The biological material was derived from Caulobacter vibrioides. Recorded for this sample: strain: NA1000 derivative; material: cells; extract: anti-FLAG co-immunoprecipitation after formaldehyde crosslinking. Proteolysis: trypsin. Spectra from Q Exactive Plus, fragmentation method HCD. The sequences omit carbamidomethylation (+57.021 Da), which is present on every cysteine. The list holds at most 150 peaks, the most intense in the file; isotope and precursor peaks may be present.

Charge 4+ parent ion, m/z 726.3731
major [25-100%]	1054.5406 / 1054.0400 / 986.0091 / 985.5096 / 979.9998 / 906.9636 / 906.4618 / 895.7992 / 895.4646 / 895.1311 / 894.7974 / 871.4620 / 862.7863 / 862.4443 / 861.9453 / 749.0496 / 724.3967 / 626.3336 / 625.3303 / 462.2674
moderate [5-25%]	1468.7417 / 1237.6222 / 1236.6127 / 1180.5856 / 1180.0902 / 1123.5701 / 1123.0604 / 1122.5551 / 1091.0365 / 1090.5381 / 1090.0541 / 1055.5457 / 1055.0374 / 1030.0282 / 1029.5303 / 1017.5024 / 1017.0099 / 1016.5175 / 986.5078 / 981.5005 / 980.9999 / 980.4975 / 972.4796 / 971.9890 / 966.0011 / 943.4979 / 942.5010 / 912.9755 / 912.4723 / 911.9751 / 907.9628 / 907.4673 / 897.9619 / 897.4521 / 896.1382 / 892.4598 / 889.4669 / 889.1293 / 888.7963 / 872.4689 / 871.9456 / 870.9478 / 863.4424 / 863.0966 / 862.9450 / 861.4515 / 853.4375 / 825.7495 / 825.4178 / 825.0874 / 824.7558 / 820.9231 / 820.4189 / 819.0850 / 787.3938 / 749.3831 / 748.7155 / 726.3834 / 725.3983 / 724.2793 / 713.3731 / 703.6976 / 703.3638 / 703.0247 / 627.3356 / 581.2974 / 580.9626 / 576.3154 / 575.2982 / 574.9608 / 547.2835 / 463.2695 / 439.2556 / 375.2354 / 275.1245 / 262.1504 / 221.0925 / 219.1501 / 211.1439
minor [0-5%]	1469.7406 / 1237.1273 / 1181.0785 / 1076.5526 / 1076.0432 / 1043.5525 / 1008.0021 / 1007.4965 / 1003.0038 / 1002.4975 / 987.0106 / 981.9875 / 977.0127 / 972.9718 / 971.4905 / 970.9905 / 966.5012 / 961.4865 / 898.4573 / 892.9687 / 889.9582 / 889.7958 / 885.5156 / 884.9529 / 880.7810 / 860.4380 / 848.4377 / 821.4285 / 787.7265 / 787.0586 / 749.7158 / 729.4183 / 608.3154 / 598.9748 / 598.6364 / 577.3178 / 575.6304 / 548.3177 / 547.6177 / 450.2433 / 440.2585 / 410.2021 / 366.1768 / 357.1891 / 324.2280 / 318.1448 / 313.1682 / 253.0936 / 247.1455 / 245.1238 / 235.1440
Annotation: y2+ = 262.1504, y3+ = 375.2354, y4+ = 462.2674, y5+ = 625.3303, y5++ = 313.1682, y6+ = 724.3967, y7+ = 871.4620, y8+ = 942.5010, y9+ = 1043.5525, y14+ = 1468.7417, y16++ = 861.4515, y17++ = 911.9751, y17+++ = 608.3154, y18++ = 985.5096, y19++ = 1054.0400, y19+++ = 703.0247, y20++ = 1122.5551, y20+++ = 748.7155, y21++ = 1180.0902, y21+++ = 787.0586, y22++ = 1236.6127, y22+++ = 824.7558, y23+++ = 862.4443, y24+++ = 894.7974, b2+ = 221.0925, b3+ = 318.1448, b19++ = 1016.5175, b20++ = 1090.0541, y2-NH3+ = 245.1238, b18-H2O++ = 971.9890, b19-H2O++ = 1007.4965, PL internal = 211.1439, FV-CO internal = 219.1501, FV internal = 247.1455, DH internal = 253.0936, HH internal = 275.1245, PLL internal = 324.2280, LDH internal = 366.1768, PLLD internal = 439.2556, PLLDH internal = 576.3154, PLLDHH internal = 713.3731, PLLD internal 13C = 440.2585, y4+ 13C = 463.2695, PLLDH internal 13C = 577.3178, y5+ 13C = 626.3336, y5+ 13C2 = 627.3356, y19+++ 13C = 703.3638, y19+++ 13C2 = 703.6976, y6+ 13C = 725.3983, y20+++ 13C = 749.0496, y20+++ 13C2 = 749.3831, y20+++ 13C3 = 749.7158, y21+++ 13C = 787.3938, y21+++ 13C2 = 787.7265, y22+++ 13C = 825.0874, y22+++ 13C2 = 825.4178, y22+++ 13C3 = 825.7495, y23+++ 13C = 862.7863, y7+ 13C = 872.4689, y24+++ 13C = 895.1311, y24+++ 13C2 = 895.4646, y24+++ 13C3 = 895.7992, y17++ 13C = 912.4723, y17++ 13C2 = 912.9755, y8+ 13C = 943.4979, y18++ 13C = 986.0091, y18++ 13C2 = 986.5078, y18++ 13C3 = 987.0106, b19-H2O++ 13C = 1008.0021, y19++ 13C = 1054.5406, y19++ 13C2 = 1055.0374, y19++ 13C3 = 1055.5457, y20++ 13C = 1123.0604, y20++ 13C2 = 1123.5701, y21++ 13C = 1180.5856, y21++ 13C2 = 1181.0785, y14+ 13C = 1469.7406
Likeliest peptide: GYPLLDHHFTPRPGAAETAFVYSISR
Conf.: very high
Could also be: none
Calculated monoisotopic mass: 2901.4562 Da
Error: +2.4 ppm
Cleavages seen: 18 of 25
Protein: Soluble lytic murein transglycosylase SdpA (sdpA, A0A0H3C7P1)
Species: Caulobacter vibrioides
Neutral mass: 2901.463 Da